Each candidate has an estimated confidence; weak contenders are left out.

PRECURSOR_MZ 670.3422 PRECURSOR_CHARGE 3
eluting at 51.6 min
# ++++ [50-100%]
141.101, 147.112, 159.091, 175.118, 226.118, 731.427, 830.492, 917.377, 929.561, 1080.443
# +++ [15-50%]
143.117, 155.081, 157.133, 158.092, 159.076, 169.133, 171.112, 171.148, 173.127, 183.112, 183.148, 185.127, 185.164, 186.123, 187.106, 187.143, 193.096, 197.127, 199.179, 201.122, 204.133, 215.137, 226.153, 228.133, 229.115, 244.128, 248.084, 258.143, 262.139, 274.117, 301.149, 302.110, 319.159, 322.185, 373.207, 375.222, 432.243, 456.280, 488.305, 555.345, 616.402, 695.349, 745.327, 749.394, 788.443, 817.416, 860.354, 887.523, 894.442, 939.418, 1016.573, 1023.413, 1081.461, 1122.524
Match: K[+57.0215]DDLTDDGYVVDKILDK
ID confidence: toss-up
Alternative assignments: [+57.0215]-KDDLTDDGYVVDKILDK [long shot]
Localization is not certain.
Taxon: Phaeodactylum tricornutum
Assignments (best match): y1 (147.112) | y2 (262.139) | y3 (375.222) | y4 (488.305) | y5 (616.402) | y6 (731.427) | y7 (830.492) | y8 (929.561) | b2 (301.149) | b6 (745.327) | b7 (860.354) | b8 (917.377) | b9 (1080.443) | y2-H2O (244.128) | y8-H2O(2+) (456.280)

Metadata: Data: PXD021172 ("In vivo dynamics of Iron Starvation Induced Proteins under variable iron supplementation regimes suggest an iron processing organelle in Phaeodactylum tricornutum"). Sample origin: Phaeodactylum tricornutum. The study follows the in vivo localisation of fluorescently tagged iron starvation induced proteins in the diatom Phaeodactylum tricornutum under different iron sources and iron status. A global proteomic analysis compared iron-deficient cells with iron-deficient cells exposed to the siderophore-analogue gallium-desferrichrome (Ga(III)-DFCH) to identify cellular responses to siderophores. The digestion used trypsin. For these measurements the instrument was Q Exactive Plus.